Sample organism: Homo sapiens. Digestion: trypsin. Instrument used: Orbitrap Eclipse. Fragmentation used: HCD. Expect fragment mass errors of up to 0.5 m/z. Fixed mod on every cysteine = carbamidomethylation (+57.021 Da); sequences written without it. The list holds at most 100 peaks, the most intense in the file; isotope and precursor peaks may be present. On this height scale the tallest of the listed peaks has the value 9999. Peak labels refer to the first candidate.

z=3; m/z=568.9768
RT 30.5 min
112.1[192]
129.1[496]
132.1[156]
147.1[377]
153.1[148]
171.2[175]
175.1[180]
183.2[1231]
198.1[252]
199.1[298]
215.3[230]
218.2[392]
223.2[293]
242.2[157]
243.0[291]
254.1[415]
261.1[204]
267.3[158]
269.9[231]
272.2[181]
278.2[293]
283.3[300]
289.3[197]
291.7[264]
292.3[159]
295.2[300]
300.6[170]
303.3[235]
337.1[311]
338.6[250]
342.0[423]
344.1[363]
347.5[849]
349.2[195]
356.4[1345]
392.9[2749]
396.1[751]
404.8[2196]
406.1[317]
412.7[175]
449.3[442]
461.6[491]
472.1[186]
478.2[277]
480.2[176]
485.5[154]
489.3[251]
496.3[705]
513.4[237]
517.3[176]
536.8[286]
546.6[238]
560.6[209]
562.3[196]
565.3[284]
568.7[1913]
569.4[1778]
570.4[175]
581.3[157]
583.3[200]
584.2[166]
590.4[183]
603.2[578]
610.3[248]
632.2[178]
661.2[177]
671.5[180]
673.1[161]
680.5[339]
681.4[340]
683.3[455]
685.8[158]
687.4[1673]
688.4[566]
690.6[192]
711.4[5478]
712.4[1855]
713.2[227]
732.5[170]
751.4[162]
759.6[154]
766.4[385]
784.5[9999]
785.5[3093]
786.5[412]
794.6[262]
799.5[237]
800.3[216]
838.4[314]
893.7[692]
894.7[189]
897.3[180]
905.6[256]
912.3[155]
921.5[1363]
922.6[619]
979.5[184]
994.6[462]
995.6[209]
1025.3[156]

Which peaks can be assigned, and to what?
  303.3 y2 +QR
  687.4 y6
  784.5 y7 +P
  392.9 y7^2+
  449.3 y8^2+ +L
  994.6 y9 +P
  496.3 b4
  583.3 b5 +S
  711.4 b6 +Q
  356.4 b6^2+
  404.8 b7^2+ +P
  921.5 b8 +L
  565.3 b5-H2O
  688.4 y6 iso1
  712.4 b6 iso1
  785.5 y7 iso1
  922.6 b8 iso1
  995.6 y9 iso1

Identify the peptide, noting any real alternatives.
RPNQSQPLPPSSLQR
ID confidence: 99%
Alternative assignments: n/a